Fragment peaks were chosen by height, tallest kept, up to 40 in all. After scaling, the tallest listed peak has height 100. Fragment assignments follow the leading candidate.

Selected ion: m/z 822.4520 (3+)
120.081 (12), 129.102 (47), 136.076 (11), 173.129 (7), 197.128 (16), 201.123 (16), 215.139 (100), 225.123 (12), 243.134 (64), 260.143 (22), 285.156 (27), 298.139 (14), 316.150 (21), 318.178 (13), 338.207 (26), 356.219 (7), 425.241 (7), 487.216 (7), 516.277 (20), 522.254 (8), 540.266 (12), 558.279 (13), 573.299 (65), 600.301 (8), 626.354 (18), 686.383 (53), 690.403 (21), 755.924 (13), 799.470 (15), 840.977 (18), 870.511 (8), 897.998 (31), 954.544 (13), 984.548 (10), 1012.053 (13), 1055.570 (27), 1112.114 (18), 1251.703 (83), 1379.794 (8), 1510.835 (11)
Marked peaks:
318.178,y(4)
516.277,y(6)
573.299,y(7)
686.383,y(8)
799.470,y(9)
870.511,y(10)
984.548,y(11)
1251.703,y(14)
626.354,y(14)(2+)
1379.794,y(15)
690.403,y(15)(2+)
1510.835,y(16)
755.924,y(16)(2+)
840.977,y(18)(2+)
897.998,y(19)(2+)
954.544,y(20)(2+)
1012.053,y(21)(2+)
1055.570,y(22)(2+)
1112.114,y(23)(2+)
243.134,b(2)
356.219,b(3)
558.279,b(5)
129.102,y(1)-H2O
225.123,b(2)-H2O
338.207,b(3)-H2O
425.241,b(4)-H2O
540.266,b(5)-H2O
215.139,a(2)
173.129,internal LS-CO
201.123,internal LS
260.143,internal MK
285.156,internal ING
298.139,internal LSD-H2O
316.150,internal LSD
Match: EILSDINGIMKPGLNAILGPTGGGK [0.99]
Mods: none | Molecular formula: C108H185N29O34S | Calculated mass: 2464.3359 Da | Precursor mass error: -0.7 ppm | Matched intensity: 93% | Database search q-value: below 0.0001 | From protein: Broad substrate specificity ATP-binding cassette transporter ABCG2 (Abcg2, Q7TMS5) | Position in protein: 61-85

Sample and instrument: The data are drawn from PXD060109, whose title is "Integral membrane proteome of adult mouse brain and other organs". The sample is from Mus musculus. Sample conditions: genotype: wild type; material: intestine; extract: integral membrane fraction (carbonate-extracted); time: adult. Proteins were subjected to digestion with trypsin.